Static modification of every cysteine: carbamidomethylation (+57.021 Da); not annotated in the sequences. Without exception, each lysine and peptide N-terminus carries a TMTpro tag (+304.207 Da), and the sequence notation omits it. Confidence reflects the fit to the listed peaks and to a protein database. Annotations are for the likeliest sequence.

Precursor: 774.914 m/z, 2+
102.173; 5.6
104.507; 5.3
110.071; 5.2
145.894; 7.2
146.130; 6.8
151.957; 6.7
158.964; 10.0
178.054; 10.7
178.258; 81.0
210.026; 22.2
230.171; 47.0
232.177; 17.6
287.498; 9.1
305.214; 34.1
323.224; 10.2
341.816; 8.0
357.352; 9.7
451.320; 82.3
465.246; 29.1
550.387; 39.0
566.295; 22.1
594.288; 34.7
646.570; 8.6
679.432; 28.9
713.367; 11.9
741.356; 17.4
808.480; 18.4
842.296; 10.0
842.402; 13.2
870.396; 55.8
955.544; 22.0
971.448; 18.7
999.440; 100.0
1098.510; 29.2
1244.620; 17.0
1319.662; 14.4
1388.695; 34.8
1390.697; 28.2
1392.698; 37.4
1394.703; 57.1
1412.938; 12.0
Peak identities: 305.214 (whole tag) | 451.320 (y1) | 465.246 (b1) | 550.387 (y2) | 566.295 (a2) | 594.288 (b2) | 679.432 (y3) | 713.367 (a3) | 741.356 (b3) | 808.480 (y4) | 842.402 (a4) | 870.396 (b4) | 955.544 (y5) | 971.448 (a5) | 999.440 (b5) | 1098.510 (b6)
Rank 1: CEFEEVK (confidence 99%)
Calculated monoisotopic mass: 1547.8151 Da | Explained intensity: 54% | Bonds covered: 6 of 6 | Observed mass: 1547.813 Da | Order not shown by the fragments: none

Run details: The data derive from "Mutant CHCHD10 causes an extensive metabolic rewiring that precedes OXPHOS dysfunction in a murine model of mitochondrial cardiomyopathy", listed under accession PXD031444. Sample origin: Mus musculus. Sample details: material: heart. The proteins underwent trypsin digestion. The peptide ions were fragmented by HCD; the mass spectrometer was Orbitrap Fusion Lumos.